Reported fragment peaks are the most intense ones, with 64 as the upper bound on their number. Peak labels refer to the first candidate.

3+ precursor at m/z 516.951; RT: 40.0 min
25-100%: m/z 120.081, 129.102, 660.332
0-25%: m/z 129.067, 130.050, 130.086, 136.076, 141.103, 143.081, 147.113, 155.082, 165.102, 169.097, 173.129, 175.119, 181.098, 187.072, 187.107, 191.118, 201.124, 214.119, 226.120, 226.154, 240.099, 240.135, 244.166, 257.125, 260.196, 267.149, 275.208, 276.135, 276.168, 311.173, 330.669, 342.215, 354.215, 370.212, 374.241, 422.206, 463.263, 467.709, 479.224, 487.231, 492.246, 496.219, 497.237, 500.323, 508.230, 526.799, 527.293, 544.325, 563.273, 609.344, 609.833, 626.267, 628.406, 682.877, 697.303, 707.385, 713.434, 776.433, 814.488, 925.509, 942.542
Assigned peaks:
ion	m/z
y1	175.119
b2	187.072
b3-H2O	240.099
y2	276.168
y6 2+	330.669
y4	492.246
y5	563.273
y6	660.332
b8	776.433
Shortlist: {"ADAPKPPVLPASETR": 0.99}
Calculated monoisotopic mass: 1547.8308 Da | Share of listed intensity explained: 15% | Cleavages seen: 7 of 14 | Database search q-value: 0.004 | Protein: MICOS complex subunit MIC60 (SEUCBS140593_010122, A0ABP0D1U1) | Location: 36-50 | Neutral mass: 1547.831 Da | Cleavage: one end was not made by the enzyme

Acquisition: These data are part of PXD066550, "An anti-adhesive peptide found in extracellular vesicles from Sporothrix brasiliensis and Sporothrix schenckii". Biological source: Sporothrix sp. The protease used was trypsin. Setup: Orbitrap Exploris 480, HCD.